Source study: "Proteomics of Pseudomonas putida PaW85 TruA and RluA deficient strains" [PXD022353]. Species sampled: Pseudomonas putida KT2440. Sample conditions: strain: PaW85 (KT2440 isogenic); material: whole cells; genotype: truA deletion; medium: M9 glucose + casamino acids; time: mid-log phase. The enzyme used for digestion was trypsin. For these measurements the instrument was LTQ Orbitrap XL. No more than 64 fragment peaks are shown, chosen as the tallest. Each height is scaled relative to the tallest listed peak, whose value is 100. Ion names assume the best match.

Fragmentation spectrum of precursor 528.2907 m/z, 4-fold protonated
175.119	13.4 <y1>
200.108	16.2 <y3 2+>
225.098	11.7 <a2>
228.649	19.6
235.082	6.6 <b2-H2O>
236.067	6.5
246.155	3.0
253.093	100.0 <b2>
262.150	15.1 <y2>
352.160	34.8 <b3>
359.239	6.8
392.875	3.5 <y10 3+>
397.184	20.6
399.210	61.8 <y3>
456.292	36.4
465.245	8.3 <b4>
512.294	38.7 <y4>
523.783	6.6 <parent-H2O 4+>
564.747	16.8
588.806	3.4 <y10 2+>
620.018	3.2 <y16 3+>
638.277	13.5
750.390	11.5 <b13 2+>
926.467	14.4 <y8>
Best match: DHVLLKLDHLGEEVLHSR
Estimated confidence: 99%
Mods: none
Elemental formula: C93H152N28O28
Calculated mass: 2109.1331 Da
Share of listed intensity explained: 74%
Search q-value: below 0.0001
Species: Pseudomonas putida